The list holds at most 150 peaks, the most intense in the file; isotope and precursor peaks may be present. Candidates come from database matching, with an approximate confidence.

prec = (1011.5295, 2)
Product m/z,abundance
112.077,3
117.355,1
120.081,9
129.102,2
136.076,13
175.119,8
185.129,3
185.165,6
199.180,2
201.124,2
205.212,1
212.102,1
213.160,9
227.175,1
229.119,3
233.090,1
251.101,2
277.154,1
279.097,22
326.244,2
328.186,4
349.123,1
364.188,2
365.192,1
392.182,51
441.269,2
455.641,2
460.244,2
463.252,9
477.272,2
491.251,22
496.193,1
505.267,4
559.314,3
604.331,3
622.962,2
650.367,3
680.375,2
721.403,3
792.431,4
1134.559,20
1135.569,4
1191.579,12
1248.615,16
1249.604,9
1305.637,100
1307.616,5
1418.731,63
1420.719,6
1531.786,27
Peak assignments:
| m/z | ion |
|---|---|
| 175.119 | y1 |
| 650.367 | y6 |
| 721.403 | y7 |
| 792.431 | y8 |
| 1134.559 | y12 |
| 1191.579 | y13 |
| 1248.615 | y14 |
| 1305.637 | y15 |
| 1418.731 | y16 |
| 1531.786 | y17 |
| 279.097 | b2 |
| 392.182 | b3 |
| 491.251 | b4 |
| 604.331 | b5 |
| 251.101 | a2 |
| 364.188 | a3 |
| 463.252 | a4 |
| 185.165 | LV-28 internal |
| 199.180 | II-28 internal |
| 201.124 | DL-28 internal |
| 212.102 | GGP internal |
| 213.160 | LV internal |
| 227.175 | II internal |
| 229.119 | DL internal |
| 277.154 | IY internal |
| 326.244 | LVI internal |
| 328.186 | DLV internal |
| 441.269 | DLVI internal |
| 136.076 | imm Y |
| 1135.569 | y12 isotope |
Sequence: YDLVIIGGGPGGMAAGIYAAR - 99%
Mass error: +2.0 ppm
Share of listed intensity explained: 87%
Bonds covered: 12 of 20
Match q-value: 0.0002
Protein: Thioredoxin reductase (trxB, S6A3N3)
Residues: 5-25
Measured neutral mass: 2021.044 Da
Order not shown by the fragments: Y1-D2, P10-M13, G16-A20

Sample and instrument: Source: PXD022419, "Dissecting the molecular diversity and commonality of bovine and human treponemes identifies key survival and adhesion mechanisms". Protein cleavage by trypsin. What were the spectra measured on? Q Exactive.